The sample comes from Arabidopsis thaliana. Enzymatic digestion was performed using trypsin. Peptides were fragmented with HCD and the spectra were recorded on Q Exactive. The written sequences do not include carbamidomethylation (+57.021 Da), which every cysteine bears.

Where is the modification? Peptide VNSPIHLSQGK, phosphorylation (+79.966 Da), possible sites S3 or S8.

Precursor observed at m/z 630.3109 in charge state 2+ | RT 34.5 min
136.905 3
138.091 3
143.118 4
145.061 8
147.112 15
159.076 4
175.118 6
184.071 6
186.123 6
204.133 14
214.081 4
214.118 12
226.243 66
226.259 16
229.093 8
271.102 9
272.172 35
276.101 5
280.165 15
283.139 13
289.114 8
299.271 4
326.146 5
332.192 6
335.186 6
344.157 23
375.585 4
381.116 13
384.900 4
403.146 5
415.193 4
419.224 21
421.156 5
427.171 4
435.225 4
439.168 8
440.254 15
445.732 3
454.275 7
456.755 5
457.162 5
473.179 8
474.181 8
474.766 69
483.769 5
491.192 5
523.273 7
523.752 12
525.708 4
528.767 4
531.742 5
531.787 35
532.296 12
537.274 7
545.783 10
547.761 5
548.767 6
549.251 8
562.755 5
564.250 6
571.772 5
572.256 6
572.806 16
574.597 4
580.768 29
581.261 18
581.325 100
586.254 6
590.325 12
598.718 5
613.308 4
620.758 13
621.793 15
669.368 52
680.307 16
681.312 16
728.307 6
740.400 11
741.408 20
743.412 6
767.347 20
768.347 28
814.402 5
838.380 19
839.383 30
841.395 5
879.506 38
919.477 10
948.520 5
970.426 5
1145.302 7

The ions y4 at 419.224, y6 at 669.368 and y8 at 879.506 fit S3 and not S8. The site is S3, that is, VNS[Phospho]PIHLSQGK.

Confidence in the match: 99%
Peak assignments:
581.325  prec-98(2+)
474.766  y9-98(2+)
669.368  y6
879.506  y8
531.787  y10-98(2+)
580.768  y10(2+)
419.224  y4
621.793  prec-17(2+)
147.112  y1
440.254  y8(2+)
204.133  y2
381.116  b3
283.139  b3-98
523.752  y9(2+)
214.118  b2
186.123  a2
335.186  y6(2+)
728.307  b6
743.412  b7-98
572.256  y10-17(2+)
332.192  y3
571.772  y10-18(2+)
948.520  y9-98
841.395  b7